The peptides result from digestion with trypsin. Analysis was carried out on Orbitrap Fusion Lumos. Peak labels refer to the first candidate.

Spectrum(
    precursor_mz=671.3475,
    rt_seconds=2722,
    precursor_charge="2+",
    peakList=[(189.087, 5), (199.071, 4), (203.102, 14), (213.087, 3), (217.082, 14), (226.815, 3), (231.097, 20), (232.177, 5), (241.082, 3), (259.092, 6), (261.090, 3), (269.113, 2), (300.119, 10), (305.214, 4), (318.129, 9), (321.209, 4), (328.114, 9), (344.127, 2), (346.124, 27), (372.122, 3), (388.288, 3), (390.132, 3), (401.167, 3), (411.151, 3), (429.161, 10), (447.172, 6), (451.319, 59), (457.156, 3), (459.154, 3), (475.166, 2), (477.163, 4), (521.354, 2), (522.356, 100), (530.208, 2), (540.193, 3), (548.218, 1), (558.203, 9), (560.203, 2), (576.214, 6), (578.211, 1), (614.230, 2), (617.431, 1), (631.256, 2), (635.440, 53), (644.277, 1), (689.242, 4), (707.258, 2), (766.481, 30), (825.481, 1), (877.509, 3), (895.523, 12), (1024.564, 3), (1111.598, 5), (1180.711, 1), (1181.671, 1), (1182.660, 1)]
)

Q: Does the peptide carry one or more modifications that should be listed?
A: Yes, modified as follows: a TMTpro tag on K9.

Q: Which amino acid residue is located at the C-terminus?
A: Residue: lysine (K).

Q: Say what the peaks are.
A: 451.319 -> y1+, 522.356 -> y2+, 635.440 -> y3+, 766.481 -> y4+, 895.523 -> y5+, 1024.564 -> y6+, 1111.598 -> y7+, 231.097 -> b2+, 318.129 -> b3+, 447.172 -> b4+, 576.214 -> b5+, 707.258 -> b6+, 617.431 -> y3-H2O+, 877.509 -> y5-H2O+, 213.087 -> b2-H2O+, 300.119 -> b3-H2O+, 429.161 -> b4-H2O+, 558.203 -> b5-H2O+, 689.242 -> b6-H2O+, 203.102 -> a2+, 548.218 -> a5+, 189.087 -> int(ES-CO), 199.071 -> int(ES-H2O), 217.082 -> int(ES), 241.082 -> int(EE-H2O), 259.092 -> int(EE), 261.090 -> int(EM), 328.114 -> int(ESE-H2O), 346.124 -> int(ESE), 372.122 -> int(EEM-H2O), 390.132 -> int(EEM), 475.166 -> int(ESEE), 477.163 -> int(SEEM), 305.214 -> intact tag

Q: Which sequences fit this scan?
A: TESEEMLAK[TMTpro] (confidence 99%)

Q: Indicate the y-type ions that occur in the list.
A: y1, y2, y3, y4, y5, y6 and y7.

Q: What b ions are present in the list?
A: b2, b3, b4, b5 and b6.

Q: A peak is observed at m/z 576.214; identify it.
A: The ion b5+ gives the peak at m/z 576.214; it corresponds to the first 5 residues (TESEE), charge 1+.